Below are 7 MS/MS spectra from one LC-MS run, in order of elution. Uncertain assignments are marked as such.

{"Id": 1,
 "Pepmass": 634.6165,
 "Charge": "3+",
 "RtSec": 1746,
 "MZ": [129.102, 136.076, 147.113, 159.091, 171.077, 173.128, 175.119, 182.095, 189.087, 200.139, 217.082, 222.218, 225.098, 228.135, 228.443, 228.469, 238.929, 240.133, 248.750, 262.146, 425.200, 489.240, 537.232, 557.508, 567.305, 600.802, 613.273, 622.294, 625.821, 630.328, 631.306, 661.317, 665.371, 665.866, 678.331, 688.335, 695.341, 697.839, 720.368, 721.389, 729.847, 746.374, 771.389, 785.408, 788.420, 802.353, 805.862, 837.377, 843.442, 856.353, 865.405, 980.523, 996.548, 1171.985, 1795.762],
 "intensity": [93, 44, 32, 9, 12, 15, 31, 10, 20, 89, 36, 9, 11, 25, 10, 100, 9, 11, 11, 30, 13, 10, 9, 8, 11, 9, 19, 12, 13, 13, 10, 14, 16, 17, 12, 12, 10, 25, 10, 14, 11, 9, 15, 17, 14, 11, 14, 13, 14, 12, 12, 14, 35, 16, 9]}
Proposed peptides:
- NLASEKQQM(+15.99)GADGMYDK, 90%
Precursor mass error: -1.0 ppm
Marked peaks:
* 129.102 = y1-H2O
* 136.076 = imm. Y
* 147.113 = y1
* 200.139 = a2
* 228.135 = b2
* 425.200 = y3
* 613.273 = y5
* 771.389 = b7
* 802.353 = y14^2
* 856.353 = y8

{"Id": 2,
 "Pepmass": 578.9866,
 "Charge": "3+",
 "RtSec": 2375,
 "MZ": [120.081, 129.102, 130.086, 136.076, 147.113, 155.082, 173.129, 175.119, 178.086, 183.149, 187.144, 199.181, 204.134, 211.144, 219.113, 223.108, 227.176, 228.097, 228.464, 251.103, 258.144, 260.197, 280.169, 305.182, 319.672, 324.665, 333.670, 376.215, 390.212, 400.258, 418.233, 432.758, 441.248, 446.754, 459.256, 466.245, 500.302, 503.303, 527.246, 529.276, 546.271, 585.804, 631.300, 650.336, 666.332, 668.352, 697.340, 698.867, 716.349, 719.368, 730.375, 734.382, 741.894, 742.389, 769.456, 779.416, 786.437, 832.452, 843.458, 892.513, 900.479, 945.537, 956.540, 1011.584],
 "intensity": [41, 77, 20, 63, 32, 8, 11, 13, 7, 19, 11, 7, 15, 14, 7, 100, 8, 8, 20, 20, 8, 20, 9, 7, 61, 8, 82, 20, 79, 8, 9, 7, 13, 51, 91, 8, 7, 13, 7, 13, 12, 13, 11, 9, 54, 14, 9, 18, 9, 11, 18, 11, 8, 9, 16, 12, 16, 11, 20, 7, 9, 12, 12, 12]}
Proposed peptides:
- VRGESHLLLVGDPGTGK, 99%
Precursor mass error: -2.6 ppm
Marked peaks:
* 120.081 = b2-NH3^2
* 129.102 = y1-H2O
* 130.086 = y1-NH3
* 147.113 = y1
* 155.082 = internal PG
* 199.181 = internal LL-CO
* 204.134 = y2
* 227.176 = internal LL
* 305.182 = y3
* 324.665 = b6-H2O^2
* 333.670 = b6^2
* 390.212 = b7^2
* 441.248 = y5-H2O
* 446.754 = b8^2
* 459.256 = y5
* 529.276 = b5
* 631.300 = y7
* 666.332 = b6
* 730.375 = y8
* 779.416 = b7
* 843.458 = y9
* 956.540 = y10

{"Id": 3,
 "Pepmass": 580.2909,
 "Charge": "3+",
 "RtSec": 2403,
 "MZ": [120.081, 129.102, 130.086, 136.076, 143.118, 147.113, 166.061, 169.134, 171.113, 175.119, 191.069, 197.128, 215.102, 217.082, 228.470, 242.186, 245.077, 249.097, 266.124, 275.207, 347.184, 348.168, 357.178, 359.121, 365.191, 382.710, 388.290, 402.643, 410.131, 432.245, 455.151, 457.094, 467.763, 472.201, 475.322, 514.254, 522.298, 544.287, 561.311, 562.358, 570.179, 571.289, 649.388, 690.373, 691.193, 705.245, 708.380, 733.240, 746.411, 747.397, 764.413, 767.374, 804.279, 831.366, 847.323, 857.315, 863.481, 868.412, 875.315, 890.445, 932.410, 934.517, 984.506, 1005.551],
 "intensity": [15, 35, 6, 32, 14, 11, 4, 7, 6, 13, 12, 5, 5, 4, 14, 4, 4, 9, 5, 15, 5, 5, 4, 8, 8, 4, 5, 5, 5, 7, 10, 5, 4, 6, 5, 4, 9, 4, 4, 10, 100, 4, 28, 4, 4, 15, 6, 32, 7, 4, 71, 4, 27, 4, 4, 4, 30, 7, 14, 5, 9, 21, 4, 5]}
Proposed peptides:
- GILGDWSNAISALYCR, 60%
- anything else, 40%
Marked peaks:
* 136.076 = imm. Y
* 143.118 = a2
* 171.113 = b2
* 175.119 = y1
* 348.168 = y6-NH3^2

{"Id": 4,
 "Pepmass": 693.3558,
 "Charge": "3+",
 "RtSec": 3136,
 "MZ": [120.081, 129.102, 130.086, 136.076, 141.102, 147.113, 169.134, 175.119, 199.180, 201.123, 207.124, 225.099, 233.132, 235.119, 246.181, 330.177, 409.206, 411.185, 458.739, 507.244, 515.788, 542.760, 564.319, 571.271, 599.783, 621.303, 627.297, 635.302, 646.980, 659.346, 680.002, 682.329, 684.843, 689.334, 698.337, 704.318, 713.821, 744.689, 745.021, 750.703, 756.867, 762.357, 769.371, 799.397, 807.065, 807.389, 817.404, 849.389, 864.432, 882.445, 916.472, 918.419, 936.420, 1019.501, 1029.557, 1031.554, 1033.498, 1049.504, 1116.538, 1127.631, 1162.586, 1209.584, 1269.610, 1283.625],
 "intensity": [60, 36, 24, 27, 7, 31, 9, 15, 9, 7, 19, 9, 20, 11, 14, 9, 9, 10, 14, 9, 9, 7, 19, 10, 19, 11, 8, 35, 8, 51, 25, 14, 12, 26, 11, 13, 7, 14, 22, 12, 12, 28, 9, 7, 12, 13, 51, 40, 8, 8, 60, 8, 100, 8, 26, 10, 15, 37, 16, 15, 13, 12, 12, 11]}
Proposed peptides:
- ASGKESSGLVLLSSCPQTASR, 90%
Precursor mass error: -0.9 ppm
Marked peaks:
* 175.119 = y1
* 201.123 = internal LS
* 330.177 = y6^2
* 409.206 = b9^2
* 458.739 = b10^2
* 659.346 = y6
* 704.318 = b8
* 762.357 = y7
* 799.397 = b9-H2O
* 817.404 = b9
* 849.389 = y8
* 864.432 = b18-H2O^2
* 916.472 = b10
* 936.420 = y9
* 1029.557 = b11
* 1049.504 = y10
* 1162.586 = y11

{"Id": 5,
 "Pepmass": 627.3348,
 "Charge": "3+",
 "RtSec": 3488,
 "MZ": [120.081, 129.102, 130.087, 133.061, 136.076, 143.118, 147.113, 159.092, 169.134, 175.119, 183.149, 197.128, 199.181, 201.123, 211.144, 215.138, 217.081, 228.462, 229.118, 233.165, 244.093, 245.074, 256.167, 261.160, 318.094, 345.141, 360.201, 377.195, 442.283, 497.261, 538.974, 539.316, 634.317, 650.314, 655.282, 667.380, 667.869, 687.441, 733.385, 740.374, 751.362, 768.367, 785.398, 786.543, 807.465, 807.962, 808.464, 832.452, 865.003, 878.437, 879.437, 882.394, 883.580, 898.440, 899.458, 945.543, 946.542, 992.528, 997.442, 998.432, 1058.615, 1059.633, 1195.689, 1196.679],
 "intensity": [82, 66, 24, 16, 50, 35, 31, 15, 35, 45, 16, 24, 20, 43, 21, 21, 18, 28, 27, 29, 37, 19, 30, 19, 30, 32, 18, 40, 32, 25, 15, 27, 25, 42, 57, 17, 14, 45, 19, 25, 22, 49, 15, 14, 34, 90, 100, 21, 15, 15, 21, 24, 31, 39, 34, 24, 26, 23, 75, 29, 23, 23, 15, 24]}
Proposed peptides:
- DRYYGINDPVADKLLK, 90%
Precursor mass error: -0.7 ppm
Marked peaks:
* 129.102 = y1-H2O
* 130.087 = y1-NH3
* 136.076 = imm. Y
* 147.113 = y1
* 442.283 = y8^2
* 655.282 = b5
* 687.441 = y6
* 740.374 = a6
* 768.367 = b6
* 997.442 = b8

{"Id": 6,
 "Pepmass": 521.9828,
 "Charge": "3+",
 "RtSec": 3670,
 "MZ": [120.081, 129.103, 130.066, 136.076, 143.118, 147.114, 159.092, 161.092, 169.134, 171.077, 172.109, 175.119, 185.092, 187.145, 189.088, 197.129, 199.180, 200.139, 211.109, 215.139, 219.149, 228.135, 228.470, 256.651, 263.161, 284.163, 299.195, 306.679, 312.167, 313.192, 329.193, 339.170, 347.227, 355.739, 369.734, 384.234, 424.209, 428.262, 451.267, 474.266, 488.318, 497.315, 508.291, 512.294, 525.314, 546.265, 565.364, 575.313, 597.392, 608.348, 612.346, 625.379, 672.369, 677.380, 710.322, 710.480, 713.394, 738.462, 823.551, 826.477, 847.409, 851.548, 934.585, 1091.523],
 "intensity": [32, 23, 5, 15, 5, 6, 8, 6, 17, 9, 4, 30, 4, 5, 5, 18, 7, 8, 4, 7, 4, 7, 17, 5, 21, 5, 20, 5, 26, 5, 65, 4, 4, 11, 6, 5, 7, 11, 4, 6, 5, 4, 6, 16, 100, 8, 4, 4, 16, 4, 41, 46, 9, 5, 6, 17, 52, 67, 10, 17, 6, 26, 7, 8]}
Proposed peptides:
- NLRQLLLTSPVPGR, 99%
Precursor mass error: +0.6 ppm
Marked peaks:
* 161.092 = internal TS-CO
* 169.134 = internal PV-CO
* 171.077 = internal TS-H2O
* 175.119 = y1
* 185.092 = internal SP
* 187.145 = internal LT-CO
* 189.088 = internal TS
* 197.129 = internal PV
* 200.139 = a2
* 211.109 = b2-NH3
* 215.139 = internal LT
* 228.135 = b2
* 256.651 = b4^2
* 263.161 = y5^2
* 284.163 = internal SPV
* 306.679 = y6^2
* 312.167 = y3-NH3
* 313.192 = b5^2
* 329.193 = y3
* 369.734 = b6^2
* 384.234 = b3
* 428.262 = y4
* 508.291 = y5-NH3
* 512.294 = b4
* 525.314 = y5
* 608.348 = b5-NH3
* 612.346 = y6
* 625.379 = b5
* 713.394 = y7
* 738.462 = b6
* 823.551 = a7
* 826.477 = y8
* 851.548 = b7
* 934.585 = b8-H2O

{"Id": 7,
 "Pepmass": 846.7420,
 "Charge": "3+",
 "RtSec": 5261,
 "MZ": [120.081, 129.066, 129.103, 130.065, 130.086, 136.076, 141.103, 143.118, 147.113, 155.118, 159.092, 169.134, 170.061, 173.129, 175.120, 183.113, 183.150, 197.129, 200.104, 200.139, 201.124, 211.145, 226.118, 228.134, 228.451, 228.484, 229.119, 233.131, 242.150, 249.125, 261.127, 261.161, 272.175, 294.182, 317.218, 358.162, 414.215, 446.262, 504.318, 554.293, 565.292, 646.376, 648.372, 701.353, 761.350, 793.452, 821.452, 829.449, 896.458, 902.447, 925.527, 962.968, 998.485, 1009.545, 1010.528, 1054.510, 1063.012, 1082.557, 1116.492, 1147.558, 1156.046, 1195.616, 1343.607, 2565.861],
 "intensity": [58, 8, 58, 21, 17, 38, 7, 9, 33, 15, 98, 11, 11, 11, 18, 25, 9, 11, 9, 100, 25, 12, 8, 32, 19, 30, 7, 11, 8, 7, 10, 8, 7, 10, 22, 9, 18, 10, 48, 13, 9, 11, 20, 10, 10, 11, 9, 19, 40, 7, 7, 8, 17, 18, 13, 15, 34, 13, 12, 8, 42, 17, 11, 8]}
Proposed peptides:
- NLWEANDRNETWLCFTVEGIK, 99%
Precursor mass error: +1.3 ppm
Marked peaks:
* 120.081 = imm. F
* 129.103 = y1-H2O
* 130.086 = y1-NH3
* 147.113 = y1
* 159.092 = imm. W
* 173.129 = internal TV-CO
* 183.113 = internal TV-H2O
* 200.139 = a2
* 201.124 = internal TV
* 228.134 = b2
* 229.119 = internal VE
* 249.125 = internal FT
* 317.218 = y3
* 414.215 = b3
* 446.262 = y4
* 646.376 = y6
* 793.452 = y7
* 896.458 = y8
* 962.968 = y16^2
* 998.485 = y17^2
* 1009.545 = y9
* 1054.510 = y18-NH3^2
* 1063.012 = y18^2
* 1156.046 = y19^2
* 1195.616 = y10
* 1343.607 = b11

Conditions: Sample organism: Homo sapiens. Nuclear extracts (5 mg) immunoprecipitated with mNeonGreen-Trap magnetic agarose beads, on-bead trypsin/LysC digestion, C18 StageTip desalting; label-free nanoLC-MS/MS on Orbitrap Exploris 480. Conditions of this sample: strain: HEK-293T; material: nuclear extract; extract: mNeonGreen-Trap immunoprecipitation. Proteins were subjected to digestion with trypsin. Instrument = Orbitrap Exploris 480; fragmentation = HCD.